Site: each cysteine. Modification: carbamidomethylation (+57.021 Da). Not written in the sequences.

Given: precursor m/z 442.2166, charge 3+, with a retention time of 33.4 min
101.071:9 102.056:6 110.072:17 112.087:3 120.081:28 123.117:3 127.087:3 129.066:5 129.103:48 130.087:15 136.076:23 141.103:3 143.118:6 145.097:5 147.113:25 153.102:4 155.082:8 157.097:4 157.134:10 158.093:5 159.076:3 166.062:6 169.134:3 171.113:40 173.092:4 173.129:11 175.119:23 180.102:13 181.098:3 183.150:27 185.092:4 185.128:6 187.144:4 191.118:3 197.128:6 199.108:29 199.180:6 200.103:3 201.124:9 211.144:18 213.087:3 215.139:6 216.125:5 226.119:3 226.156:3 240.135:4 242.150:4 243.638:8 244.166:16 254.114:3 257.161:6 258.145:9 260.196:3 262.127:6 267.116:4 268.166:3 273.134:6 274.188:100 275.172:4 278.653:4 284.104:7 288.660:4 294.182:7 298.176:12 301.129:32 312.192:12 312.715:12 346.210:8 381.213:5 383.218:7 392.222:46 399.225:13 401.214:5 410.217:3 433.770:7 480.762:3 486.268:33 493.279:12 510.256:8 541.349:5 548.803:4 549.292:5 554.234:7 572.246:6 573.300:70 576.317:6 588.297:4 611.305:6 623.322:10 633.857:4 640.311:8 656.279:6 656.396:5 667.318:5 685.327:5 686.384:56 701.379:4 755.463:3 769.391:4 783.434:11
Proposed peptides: {"YHPSSIM(ox)FAQK": "99%"}
Mods: oxidation on M7
Calculated monoisotopic mass: 1323.6282 Da
Precursor error: -0.1 ppm
Bonds covered: 7 of 10
Protein match: Uncharacterized protein (Esi_0099_0098, D8LUC9)
Observed mass: 1323.628 Da
Order taken from the database: Y1-H2, P3-S5
Fragment ions: 101.071 [imm Q] | 110.072 [imm H] | 120.081 [imm F] | 129.103 [y1-H2O] | 130.087 [y1-NH3] | 136.076 [imm Y] | 147.113 [y1] | 257.161 [y2-H2O] | 258.145 [y2-NH3] | 273.134 [a2] | 275.172 [y2] | 301.129 [b2] | 346.210 [y3] | 493.279 [y4] | 554.234 [b5-H2O] | 572.246 [b5] | 576.317 [y5-CH4SO] | 640.311 [y5] | 667.318 [b6-H2O] | 685.327 [b6]

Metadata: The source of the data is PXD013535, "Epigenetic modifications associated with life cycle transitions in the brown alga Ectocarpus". The sample was obtained from Ectocarpus siliculosus. Sample details: strain: Ec32; material: histones from isolated nuclei; extract: acid-extracted histones, SDS-PAGE gel band, protease digest. Proteins were subjected to digestion with trypsin. The spectra come from Q Exactive HF-X, and fragmentation was by HCD.